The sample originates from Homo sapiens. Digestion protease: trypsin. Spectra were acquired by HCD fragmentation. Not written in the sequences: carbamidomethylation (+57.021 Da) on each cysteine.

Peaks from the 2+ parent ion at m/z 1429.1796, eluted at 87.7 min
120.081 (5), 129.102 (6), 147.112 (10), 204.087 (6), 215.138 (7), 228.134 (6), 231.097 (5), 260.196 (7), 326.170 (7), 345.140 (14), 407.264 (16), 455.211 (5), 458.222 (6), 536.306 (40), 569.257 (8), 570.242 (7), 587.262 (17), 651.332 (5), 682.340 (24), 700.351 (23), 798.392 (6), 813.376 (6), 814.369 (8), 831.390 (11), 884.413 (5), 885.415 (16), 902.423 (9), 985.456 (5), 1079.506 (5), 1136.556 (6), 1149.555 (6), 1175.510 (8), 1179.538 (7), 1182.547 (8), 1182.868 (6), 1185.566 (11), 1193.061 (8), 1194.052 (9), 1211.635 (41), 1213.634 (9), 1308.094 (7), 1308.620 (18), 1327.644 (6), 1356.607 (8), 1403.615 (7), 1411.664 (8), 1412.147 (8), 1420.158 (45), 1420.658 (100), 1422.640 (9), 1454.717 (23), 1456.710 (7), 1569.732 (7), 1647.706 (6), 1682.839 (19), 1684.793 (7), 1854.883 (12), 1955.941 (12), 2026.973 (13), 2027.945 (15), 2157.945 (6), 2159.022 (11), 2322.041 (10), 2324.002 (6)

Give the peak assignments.
y1: 147.112
y2: 260.196
y3: 407.264
y4: 536.306
y5: 651.332
y6: 798.392
y10: 1211.635
y12: 1454.717
y13: 1569.732
y14: 1682.839
y16: 1854.883
y17: 1955.941
y18: 2026.973
y19 2+: 1079.506
y21 2+: 1193.061
y23 2+: 1308.094
b5: 587.262
b6: 700.351
b7: 831.390
b8: 902.423
b11: 1175.510
b13: 1403.615
b21: 2322.041
y1-H2O: 129.102
b3-H2O: 326.170
b4-H2O: 455.211
b5-H2O: 569.257
b5-NH3: 570.242
b6-H2O: 682.340
b7-H2O: 813.376
b7-NH3: 814.369
b8-H2O: 884.413
b8-NH3: 885.415
b9-H2O: 985.456
a2: 215.138
parent-H2O 2+: 1420.158
parent-NH3 2+: 1420.658
internal NL: 228.134
internal TE: 231.097
internal TEN: 345.140
internal ITEN: 458.222
immonium F: 120.081

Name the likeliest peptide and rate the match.
EITENLMATGDLDQDGRISFDEFIK
Reliability: 0.99

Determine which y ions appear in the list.
y1, y2, y3, y4, y5, y6, y10, y12, y13, y14, y16, y17, y18, y19, y21 and y23.

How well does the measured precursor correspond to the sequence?
Calculation gives m/z 1429.1817, hence an error of -1.4 ppm.

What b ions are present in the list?
b5, b6, b7, b8, b11, b13 and b21.

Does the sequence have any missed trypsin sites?
It contains 1, located after R17.